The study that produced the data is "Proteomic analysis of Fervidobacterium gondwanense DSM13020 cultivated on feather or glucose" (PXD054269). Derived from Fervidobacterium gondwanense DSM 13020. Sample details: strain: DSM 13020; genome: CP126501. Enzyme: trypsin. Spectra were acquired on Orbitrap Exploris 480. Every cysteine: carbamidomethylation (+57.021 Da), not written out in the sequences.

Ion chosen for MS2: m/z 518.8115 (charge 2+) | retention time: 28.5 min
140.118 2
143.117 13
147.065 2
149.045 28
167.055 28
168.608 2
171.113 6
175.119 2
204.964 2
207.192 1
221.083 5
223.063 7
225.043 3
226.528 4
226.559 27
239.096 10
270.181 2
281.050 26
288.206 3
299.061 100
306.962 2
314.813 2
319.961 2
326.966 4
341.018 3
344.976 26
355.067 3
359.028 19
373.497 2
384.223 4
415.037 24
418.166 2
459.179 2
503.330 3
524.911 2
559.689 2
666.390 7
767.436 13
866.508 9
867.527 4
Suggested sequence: GIVTYSIKR [0.90]
Modifications: none
Elemental formula: C47H81N13O13
Calculated mass: 1035.6077 Da
Bonds covered: 5 of 8
Source protein: Succinyl-diaminopimelate desuccinylase (SAMN02745226_01024, A0A1M7SL52)
Protein's organism: Fervidobacterium gondwanense
Measured neutral mass: 1035.608 Da
What each peak is:
143.117 a2
171.113 b2
175.119 y1
270.181 b3
384.223 y6++
503.330 y4
666.390 y5
767.436 y6
866.508 y7